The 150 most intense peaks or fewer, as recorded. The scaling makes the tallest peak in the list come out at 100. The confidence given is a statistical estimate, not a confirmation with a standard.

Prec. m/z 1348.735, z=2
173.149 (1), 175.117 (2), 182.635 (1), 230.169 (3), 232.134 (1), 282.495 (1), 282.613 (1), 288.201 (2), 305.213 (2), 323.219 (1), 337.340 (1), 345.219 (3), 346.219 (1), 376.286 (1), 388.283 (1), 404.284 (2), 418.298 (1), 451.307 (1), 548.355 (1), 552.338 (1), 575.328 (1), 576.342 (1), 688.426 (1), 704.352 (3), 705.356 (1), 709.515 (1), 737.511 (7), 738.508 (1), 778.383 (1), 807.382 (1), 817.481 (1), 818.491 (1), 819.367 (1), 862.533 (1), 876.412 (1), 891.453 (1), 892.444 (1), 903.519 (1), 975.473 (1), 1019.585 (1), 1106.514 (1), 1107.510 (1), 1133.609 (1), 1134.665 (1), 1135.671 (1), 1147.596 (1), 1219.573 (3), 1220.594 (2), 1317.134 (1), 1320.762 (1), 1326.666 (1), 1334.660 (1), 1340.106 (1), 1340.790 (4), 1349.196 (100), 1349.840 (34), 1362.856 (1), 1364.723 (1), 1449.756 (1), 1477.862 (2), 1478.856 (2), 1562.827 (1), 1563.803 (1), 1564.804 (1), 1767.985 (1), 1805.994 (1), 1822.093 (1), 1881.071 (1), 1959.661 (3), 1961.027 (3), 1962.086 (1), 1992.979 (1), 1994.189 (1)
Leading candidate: (tmtpro)-VGNIEIK(tmtpro)DLMVGDEASELR
Posterior probability: 0.99
Modified residues: a TMTpro tag on the N-terminus and a TMTpro tag on K7; Formula: C104[13C]14H200N26[15N]4O38S; Calculated monoisotopic mass: 2695.4712 Da; Bonds covered: 12 of 18; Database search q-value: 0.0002
Matched peaks: 704.352: y6, 1219.573: y11, 175.117: y1, 1477.862: b8, 404.284: b1, 1478.856: b8 isotope, 305.213: tag ion, 288.201: y2, 876.412: y8, 817.481: b5, 705.356: y6 isotope, 975.473: y9, 1106.514: y10, 688.426: b4, 818.491: b5 isotope, 1362.856: b7, 819.367: y7, 1107.510: y10 isotope, 376.286: a1

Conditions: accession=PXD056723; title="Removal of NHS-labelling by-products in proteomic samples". The study covers Homo sapiens and Bos taurus. Experimental condition: strain: Expi293; material: cell line tryptic peptides; treatment: Tris quench. Proteolysis: trypsin. Fragment spectra were generated by HCD and measured on Orbitrap Ascend.